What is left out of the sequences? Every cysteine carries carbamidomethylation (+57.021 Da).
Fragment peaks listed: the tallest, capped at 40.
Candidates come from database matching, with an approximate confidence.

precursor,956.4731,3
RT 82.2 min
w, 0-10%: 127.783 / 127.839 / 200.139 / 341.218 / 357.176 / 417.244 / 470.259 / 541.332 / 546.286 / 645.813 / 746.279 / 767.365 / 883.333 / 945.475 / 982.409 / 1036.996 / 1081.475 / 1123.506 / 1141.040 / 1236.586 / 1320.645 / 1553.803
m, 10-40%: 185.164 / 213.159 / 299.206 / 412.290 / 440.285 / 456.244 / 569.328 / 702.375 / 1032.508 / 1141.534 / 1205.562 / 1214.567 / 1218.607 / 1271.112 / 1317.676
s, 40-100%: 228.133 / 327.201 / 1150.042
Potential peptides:
1. GGIVIEPESTDTDHVVSVSGWGVENGVK (0.90)
Theoretical neutral mass: 2866.3985 Da
Precursor mass error: -0.4 ppm
Share of listed intensity explained: 84%
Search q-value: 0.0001
Precursor neutral mass: 2866.397 Da
Stretches of unproven order: G1-I3, P7-E8, S9-D13, H14-V15, S17-V18, G20-W21, G22-V23, N25-K28
Peak annotations:
m/z 185.164: int IV-28
m/z 200.139: a(3)
m/z 213.159: int IV
m/z 228.133: b(3)
m/z 299.206: a(4)
m/z 327.201: b(4)
m/z 412.290: a(5)
m/z 417.244: y(4)
m/z 440.285: b(5)
m/z 541.332: a(6)
m/z 546.286: y(5)
m/z 569.328: b(6)
m/z 702.375: y(7)
m/z 945.475: y(9)
m/z 1032.508: y(10)
m/z 1036.996: y(20)^2+
m/z 1141.040: y(22)-18^2+
m/z 1141.534: y(22)-17^2+
m/z 1150.042: y(22)^2+
m/z 1205.562: y(23)-18^2+
m/z 1214.567: y(23)^2+
m/z 1218.607: y(12)
m/z 1271.112: y(24)^2+
m/z 1317.676: y(13)
m/z 1320.645: y(25)^2+
m/z 1553.803: y(15)

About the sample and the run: Species of origin: Marchantia polymorpha. Conditions of this sample: run type: fraction series; material: thallus with rhizoids; pooled conditions: Tak-1, Tak-2, Mpfer-1, Mpmri-1; extract: strong cation exchange fractionation; fraction: SCX fraction 6. Digest: trypsin. The measurements used Q Exactive Plus as the mass spectrometer and HCD for fragmentation.